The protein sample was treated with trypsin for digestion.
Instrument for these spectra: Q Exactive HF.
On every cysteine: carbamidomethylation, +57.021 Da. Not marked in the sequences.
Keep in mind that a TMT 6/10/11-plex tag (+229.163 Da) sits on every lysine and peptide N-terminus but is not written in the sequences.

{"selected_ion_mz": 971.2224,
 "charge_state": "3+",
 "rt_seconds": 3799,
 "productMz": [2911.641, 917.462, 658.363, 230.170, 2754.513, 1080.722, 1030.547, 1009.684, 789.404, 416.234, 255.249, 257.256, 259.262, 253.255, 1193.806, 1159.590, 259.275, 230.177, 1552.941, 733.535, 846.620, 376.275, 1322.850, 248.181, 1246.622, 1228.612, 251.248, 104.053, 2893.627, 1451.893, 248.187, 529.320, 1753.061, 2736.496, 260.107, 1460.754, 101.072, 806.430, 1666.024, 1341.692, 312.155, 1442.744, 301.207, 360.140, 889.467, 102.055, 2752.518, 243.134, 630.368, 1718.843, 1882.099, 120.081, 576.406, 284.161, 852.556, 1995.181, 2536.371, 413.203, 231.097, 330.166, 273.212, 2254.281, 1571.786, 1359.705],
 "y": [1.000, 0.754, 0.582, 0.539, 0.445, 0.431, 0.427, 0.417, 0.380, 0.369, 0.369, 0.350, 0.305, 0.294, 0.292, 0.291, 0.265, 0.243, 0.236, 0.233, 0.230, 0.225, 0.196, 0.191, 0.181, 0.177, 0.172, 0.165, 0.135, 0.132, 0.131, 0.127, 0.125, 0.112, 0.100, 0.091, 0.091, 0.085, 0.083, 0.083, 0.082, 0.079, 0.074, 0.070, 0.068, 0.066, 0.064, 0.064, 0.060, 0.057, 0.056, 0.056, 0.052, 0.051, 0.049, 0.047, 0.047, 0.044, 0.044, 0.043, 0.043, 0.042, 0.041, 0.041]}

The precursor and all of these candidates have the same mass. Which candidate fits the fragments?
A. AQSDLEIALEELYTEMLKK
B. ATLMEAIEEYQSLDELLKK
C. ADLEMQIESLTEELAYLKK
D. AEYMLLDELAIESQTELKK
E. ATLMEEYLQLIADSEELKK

ADLEMQIESLTEELAYLKK, candidate C.

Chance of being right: 0.99
Marked peaks:
mz,ion
101.072,imm Q
102.055,imm E
104.053,imm M
230.170,whole tag
231.097,int. TE
243.134,int. LE
260.107,int. MQ
273.212,a1+
301.207,b1+
312.155,int. IES-H2O
330.166,int. IES
360.140,int. TEE
376.275,y1+
416.234,b2+
529.320,b3+
630.368,a4+
658.363,b4+
733.535,y2+
789.404,b5+
846.620,y3+
889.467,a6+
917.462,b6+
1009.684,y4+
1030.547,b7+
1080.722,y5+
1159.590,b8+
1193.806,y6+
1228.612,b9-H2O+
1246.622,b9+
1322.850,y7+
1341.692,b10-H2O+
1359.705,b10+
1442.744,b11-H2O+
1451.893,y8+
1460.754,b11+
1552.941,y9+
1571.786,b12-H2O+
1666.024,y10+
1718.843,b13+
1753.061,y11+
1882.099,y12+
1995.181,y13+
2254.281,y15+
2536.371,b18+
2911.641,precursor+